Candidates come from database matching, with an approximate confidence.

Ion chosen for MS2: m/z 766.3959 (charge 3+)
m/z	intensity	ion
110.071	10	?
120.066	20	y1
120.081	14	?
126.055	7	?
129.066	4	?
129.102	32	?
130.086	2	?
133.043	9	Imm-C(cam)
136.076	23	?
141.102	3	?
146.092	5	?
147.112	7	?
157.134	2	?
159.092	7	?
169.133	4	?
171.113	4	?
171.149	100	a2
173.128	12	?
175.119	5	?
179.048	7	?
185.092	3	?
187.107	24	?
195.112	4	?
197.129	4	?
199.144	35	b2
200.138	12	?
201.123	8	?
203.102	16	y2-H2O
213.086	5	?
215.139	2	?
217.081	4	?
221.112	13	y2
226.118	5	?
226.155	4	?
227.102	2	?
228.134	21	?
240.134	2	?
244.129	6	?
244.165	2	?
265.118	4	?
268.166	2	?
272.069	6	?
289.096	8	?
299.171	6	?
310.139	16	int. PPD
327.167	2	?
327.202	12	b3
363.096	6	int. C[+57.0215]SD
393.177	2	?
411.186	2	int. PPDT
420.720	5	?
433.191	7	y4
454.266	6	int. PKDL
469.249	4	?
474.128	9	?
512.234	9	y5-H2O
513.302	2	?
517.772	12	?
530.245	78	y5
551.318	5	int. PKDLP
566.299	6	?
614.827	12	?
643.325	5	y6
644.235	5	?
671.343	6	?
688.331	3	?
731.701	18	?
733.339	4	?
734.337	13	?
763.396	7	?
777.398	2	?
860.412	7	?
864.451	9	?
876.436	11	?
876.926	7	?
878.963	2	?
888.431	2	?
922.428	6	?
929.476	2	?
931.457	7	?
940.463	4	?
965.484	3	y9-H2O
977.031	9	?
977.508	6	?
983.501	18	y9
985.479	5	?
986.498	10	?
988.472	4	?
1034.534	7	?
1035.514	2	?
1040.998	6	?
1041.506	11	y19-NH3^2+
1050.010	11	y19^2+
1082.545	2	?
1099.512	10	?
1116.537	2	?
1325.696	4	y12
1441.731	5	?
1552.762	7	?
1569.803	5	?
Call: VVQC[+57.0215]SDLGLDKVPKDLPPDTT
How sure: probable, 90%
PTMs: carbamidomethylation on C4
Chemical formula: C99H165N25O35S
Calculated monoisotopic mass: 2296.1621 Da
Precursor error: +1.7 ppm
Intensity explained: 42%
From protein: Decorin (DCN, P07585)
Organism: Homo sapiens
Neutral mass: 2296.166 Da
Order not fixed by the main ion series: C4-L9, D10-V12, P13-D15, P18-D19

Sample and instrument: This one is from Homo sapiens. Sample details: material: urine; clinical group: healthy; extract: protein fraction (ultrafiltration retentate, digested); fraction: fraction 6; method: LC-MS/MS, Q Exactive. Fragmentation mode: HCD.